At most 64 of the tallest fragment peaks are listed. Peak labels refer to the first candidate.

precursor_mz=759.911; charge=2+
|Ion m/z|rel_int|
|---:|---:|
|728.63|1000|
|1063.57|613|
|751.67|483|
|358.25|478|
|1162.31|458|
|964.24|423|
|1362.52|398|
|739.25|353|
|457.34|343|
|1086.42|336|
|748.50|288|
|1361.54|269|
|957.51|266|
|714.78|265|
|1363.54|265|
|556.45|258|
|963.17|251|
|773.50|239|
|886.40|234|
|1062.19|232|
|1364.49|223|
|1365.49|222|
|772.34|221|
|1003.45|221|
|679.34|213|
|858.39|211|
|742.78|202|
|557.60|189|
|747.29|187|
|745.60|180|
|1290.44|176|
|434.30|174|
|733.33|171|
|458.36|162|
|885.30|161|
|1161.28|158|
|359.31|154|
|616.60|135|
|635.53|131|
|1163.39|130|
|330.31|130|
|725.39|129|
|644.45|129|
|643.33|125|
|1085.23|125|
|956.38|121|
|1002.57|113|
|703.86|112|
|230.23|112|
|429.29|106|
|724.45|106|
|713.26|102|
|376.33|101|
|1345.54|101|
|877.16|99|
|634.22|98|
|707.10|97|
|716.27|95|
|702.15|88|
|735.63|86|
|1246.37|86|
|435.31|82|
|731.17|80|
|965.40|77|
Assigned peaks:
434.30: y3
634.22: y5
747.29: y6
963.17: y8
358.25: b1
457.34: b2
556.45: b3
643.33: b4
772.34: b5
885.30: b6
956.38: b7
858.39: y7-H2O
330.31: a1
429.29: a2
359.31: b1 isotope
Ranking:
- (tmt)-QVVSELAEC(cam)VR, 99%
Formula: C61[13C]4H112N17[15N]O21S | Calculated mass: 1517.8075 Da | Explained intensity: 22% | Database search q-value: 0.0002 | Neutral mass: 1517.807 Da | Stretches of unproven order: C9-R11

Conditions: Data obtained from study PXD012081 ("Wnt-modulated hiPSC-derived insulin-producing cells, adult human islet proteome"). The sample comes from Homo sapiens. Conditions of this sample: run type: fraction series; material: hiPSC-derived pancreatic endocrine cells and adult pancreatic islets (mixed in TMT pool); extract: basic pH reversed-phase peptide fraction. Proteolytic enzyme: trypsin. MS2 spectra: CID, acquired on Orbitrap Fusion. Fragment tolerance: 0.5 m/z.